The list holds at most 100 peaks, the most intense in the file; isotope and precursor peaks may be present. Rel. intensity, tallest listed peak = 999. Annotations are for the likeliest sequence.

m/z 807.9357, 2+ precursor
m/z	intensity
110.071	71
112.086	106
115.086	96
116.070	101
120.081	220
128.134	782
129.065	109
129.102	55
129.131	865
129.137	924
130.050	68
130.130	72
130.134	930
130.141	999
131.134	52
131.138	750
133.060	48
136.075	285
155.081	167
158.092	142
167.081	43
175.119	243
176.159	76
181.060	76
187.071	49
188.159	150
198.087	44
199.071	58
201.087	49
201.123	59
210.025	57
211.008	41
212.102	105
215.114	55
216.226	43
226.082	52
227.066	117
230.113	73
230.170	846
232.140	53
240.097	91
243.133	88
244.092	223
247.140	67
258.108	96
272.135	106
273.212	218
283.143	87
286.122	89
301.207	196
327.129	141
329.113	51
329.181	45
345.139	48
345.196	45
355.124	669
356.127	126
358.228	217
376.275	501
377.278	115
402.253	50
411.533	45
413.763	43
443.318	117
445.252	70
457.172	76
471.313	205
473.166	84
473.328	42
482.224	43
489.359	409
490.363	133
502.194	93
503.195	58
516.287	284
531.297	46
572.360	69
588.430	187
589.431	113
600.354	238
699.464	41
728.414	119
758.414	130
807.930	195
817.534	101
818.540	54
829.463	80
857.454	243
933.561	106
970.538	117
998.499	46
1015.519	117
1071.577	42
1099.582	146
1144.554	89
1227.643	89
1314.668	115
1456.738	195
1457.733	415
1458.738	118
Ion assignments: 175.119 y1 | 232.140 y2 | 445.252 y5 | 516.287 y6 | 758.414 y8 | 1015.519 y10 | 1144.554 y11 | 1314.668 y13 | 301.207 b1 | 358.228 b2 | 471.313 b3 | 600.354 b4 | 728.414 b5 | 857.454 b6 | 970.538 b7 | 1099.582 b8 | 1227.643 b10 | 158.092 y1-NH3 | 215.114 y2-NH3 | 272.135 y3-NH3 | 998.499 y10-NH3 | 273.212 a1 | 443.318 a3 | 572.360 a4 | 829.463 a6 | 807.930 parent²⁺ | 240.097 internal EAG-H2O | 258.108 internal EAG | 112.086 immonium R-NH3 | 230.170 cleaved tag | 128.134 reporter ion | 129.131 reporter ion | 129.137 reporter ion | 130.130 reporter ion | 130.134 reporter ion | 130.141 reporter ion | 131.134 reporter ion | 131.138 reporter ion
Sequence: (+229.16)-AGLEQELEAGVGGR
Estimated confidence: near certain, 99%
PTMs: a TMT 6/10/11-plex tag on the N-terminus; Chemical formula: C65[13C]4H116N19[15N]O24; Error: -0.5 ppm; Intensity explained: 59%; Protein: Protein arginine N-methyltransferase 6 (PRMT6, Q96LA8); Residues: 261-274; Protein's organism: Homo sapiens; Observed mass: 1613.857 Da; Stretches of unproven order: V11-G12

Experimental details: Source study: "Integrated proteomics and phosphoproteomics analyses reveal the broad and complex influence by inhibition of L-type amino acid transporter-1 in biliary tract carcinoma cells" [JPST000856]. organism=Homo sapiens. Sample conditions: strain: KKU-213; material: biliary tract cancer cells; extract: whole proteome. The digestion used trypsin. Mass spectrometer used: Q Exactive.